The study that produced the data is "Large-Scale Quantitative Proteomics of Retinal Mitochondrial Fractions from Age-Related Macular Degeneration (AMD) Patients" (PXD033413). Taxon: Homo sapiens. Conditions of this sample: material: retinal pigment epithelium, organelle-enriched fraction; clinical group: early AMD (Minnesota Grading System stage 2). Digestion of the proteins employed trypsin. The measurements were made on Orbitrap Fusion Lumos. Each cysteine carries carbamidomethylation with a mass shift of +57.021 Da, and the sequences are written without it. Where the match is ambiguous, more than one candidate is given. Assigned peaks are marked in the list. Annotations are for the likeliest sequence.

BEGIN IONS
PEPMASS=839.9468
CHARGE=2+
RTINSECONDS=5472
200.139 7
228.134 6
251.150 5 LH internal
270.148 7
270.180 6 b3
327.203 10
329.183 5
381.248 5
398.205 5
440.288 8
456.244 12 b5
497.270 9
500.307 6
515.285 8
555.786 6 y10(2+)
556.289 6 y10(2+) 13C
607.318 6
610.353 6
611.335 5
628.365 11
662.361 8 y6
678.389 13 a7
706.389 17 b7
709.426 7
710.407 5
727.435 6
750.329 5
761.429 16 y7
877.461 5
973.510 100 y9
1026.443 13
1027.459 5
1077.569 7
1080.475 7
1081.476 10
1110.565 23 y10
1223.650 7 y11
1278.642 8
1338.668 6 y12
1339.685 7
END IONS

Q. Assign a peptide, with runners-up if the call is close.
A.
1) VGLADLHPDVFATAPR (99%)

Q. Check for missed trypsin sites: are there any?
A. Zero missed sites.

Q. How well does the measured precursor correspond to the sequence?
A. -2.9 ppm, based on a calculated m/z of 839.9492.

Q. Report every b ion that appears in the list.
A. b3, b5 and b7.